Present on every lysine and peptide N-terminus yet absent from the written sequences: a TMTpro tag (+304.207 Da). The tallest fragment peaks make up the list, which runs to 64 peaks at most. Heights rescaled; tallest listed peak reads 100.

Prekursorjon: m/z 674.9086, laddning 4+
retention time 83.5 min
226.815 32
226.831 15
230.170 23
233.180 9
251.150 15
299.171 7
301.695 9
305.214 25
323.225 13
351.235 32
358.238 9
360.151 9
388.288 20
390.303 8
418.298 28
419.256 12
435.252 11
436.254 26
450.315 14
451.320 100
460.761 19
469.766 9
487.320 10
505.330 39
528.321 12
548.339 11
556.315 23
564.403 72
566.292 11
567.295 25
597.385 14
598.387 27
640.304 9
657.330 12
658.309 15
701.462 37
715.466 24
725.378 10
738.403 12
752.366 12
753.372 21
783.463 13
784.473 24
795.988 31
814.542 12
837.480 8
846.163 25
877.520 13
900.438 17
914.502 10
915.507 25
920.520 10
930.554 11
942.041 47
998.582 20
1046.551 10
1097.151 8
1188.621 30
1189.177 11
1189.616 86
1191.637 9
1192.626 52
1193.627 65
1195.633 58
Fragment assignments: y1 +K 451.320, y2 +L 564.403, y3 +H 701.462, y3(2+) 351.235, y4 +I 814.542, b1 +L 418.298, b2 +S 505.330, b4 +PL 715.466, b6 +SQ 930.554, b9(2+) +LKD 795.988, b10(2+) +Y 877.520, b11(2+) +E 942.041, b12(2+) +I 998.582, b2-18 487.320, a1 390.303, intact tag 305.214
Proposed peptide: LSPLSQLKDYEIHLK (confident)
Modified residues: only the fixed ones
Elemental formula: C106[13C]21H209N23[15N]6O33
Monoisotopic mass: 2695.6094 Da
Share of listed intensity explained: 35%
From protein: Putative soluble lytic transglycosylase (mltE, Q6MNV6)
Position in protein: 49-63
Taxon: Bdellovibrio bacteriovorus
Measured neutral mass: 2695.605 Da

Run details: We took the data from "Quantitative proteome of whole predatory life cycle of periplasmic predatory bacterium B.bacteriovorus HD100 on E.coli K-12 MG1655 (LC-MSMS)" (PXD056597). Organism of origin: Bdellovibrio bacteriovorus HD100. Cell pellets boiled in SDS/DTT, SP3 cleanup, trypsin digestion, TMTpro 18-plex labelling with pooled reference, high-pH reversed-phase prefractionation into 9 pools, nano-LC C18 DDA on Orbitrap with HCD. The sample: strain: HD100 and K-12 MG1655; material: cell pellet; genotype: wild type; medium: Ca/HEPES buffer. The digest was prepared with trypsin. What were the spectra measured on? Orbitrap Fusion Lumos.